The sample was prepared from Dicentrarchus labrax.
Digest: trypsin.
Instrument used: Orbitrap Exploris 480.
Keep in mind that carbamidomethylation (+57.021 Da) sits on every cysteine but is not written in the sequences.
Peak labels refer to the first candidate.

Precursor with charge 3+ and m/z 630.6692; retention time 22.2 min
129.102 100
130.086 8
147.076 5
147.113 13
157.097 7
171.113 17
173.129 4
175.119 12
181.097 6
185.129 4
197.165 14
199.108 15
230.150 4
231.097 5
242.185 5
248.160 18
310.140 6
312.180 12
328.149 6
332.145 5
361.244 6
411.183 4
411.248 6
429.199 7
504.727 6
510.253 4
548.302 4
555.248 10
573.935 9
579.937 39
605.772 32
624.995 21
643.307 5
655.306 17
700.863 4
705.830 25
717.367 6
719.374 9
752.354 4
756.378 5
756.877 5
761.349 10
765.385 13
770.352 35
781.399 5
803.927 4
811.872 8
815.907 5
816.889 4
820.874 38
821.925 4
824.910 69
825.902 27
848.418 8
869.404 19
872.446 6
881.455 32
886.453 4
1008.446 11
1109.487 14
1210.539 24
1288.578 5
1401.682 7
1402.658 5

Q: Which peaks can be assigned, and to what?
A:
- 129.102: y1-H2O
- 824.910: y14^2+
- 881.455: y15^2+
- 624.995: parent-NH3^3+
- 248.160: y2
- 147.113: y1
- 765.385: b13^2+
- 130.086: y1-NH3
- 872.446: b15^2+
- 717.367: y12^2+
- 361.244: y3
- 242.185: b2
- 815.907: y14-H2O^2+
- 756.877: b13-NH3^2+
- 781.399: y13^2+
- 756.378: b13-H2O^2+
- 230.150: y2-H2O
- 821.925: b14^2+
- 700.863: b12^2+

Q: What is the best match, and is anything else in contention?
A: KISQLNREESNTELTK 0.99

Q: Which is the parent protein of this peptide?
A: B30.2/SPRY domain-containing protein (si:ch211-14a17.10, A0A8P4GA14), residues 310 to 325.

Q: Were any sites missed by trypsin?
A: 2 missed: after K1 and R7.